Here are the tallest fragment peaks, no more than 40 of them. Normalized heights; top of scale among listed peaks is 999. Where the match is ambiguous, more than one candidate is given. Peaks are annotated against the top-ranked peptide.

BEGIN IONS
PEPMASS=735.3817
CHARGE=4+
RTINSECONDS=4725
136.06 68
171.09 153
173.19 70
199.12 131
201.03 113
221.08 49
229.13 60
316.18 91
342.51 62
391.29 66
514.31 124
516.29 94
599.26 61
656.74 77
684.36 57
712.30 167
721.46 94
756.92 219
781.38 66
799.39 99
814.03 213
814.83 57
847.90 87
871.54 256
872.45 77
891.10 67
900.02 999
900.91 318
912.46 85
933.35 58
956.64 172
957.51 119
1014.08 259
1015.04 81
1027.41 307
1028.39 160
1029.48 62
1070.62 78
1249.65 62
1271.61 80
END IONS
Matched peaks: 900.02 is y16^2, 1027.41 is b9, 1014.08 is y18^2, 871.54 is y15^2, 756.92 is y13^2, 814.03 is y14^2 or b15^2, 956.64 is y17^2, 712.30 is b6, 1028.39 is b9 iso1, 514.31 is b9^2, 799.39 is b7, 516.29 is y4, 316.18 is y5^2, 912.46 is b8, 1070.62 is y19^2, 891.10 is y16-H2O^2, 781.38 is b7-H2O, 599.26 is b5, 684.36 is a6
Possible identities:
- VNRDNISLDLGN(+0.98)NAEAVILREDMLPR [0.70]
- VNRDNISLDLGNN(+0.98)AEAVILREDMLPR [0.25]
The doubt is over which residue is modified.
Observed mass: 2937.498 Da

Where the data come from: The digesting enzyme was trypsin. Note that the data were acquired on Orbitrap Fusion with HCD fragmentation. Fragment tolerance: 0.5 m/z.